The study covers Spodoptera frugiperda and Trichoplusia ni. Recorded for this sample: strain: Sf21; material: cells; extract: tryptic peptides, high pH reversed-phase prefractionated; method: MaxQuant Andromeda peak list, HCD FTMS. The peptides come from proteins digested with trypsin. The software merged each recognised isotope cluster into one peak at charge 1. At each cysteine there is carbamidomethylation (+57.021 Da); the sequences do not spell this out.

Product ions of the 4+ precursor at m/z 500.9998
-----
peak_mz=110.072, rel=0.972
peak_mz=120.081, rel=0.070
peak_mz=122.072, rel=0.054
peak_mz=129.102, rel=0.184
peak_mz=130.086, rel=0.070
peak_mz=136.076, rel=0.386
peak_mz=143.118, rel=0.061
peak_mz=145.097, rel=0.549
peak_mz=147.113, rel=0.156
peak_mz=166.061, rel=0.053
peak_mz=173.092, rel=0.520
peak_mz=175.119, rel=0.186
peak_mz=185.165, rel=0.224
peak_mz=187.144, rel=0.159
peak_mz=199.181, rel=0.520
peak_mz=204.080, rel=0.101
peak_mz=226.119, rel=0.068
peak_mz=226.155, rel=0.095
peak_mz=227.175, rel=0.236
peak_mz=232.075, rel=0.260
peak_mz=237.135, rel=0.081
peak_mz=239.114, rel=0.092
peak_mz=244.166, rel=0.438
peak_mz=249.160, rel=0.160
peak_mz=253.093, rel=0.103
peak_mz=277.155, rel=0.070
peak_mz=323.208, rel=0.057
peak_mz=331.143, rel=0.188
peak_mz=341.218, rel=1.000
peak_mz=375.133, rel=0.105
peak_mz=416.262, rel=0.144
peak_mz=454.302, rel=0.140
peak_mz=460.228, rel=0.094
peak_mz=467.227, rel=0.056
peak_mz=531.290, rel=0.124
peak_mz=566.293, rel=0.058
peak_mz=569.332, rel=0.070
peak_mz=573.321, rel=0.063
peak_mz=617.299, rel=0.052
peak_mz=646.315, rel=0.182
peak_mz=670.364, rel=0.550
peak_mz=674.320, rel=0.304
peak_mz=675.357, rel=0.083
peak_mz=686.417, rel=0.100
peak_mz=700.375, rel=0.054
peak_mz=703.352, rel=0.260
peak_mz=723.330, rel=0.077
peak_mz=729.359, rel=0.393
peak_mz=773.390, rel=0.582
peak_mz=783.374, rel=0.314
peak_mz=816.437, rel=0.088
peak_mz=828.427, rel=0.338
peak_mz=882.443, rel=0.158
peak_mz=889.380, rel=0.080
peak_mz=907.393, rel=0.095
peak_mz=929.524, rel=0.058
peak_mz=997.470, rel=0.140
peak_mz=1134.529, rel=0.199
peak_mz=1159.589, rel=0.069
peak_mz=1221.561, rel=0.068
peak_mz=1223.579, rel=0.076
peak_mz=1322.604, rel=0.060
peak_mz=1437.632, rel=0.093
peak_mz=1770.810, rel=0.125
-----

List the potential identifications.
LVHTIDTSHDVHDDQLR 0.99

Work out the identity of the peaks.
{"110.072": "immonium H", "175.119": "y1", "185.165": "a2", "416.262": "y3", "467.227": "internal HTID", "531.290": "y4", "646.315": "y5", "783.374": "y6", "882.443": "y7", "997.470": "y8", "1134.529": "y9", "1221.561": "y10", "1322.604": "y11", "1437.632": "y12", "1770.810": "y15-H2O"}

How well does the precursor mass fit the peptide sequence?
Error -0.5 ppm vs. calculated m/z 501.0001.

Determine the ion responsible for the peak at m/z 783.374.
Peak at m/z 783.374, assigned y6: the last 6 residues (HDDQLR), charge 1+.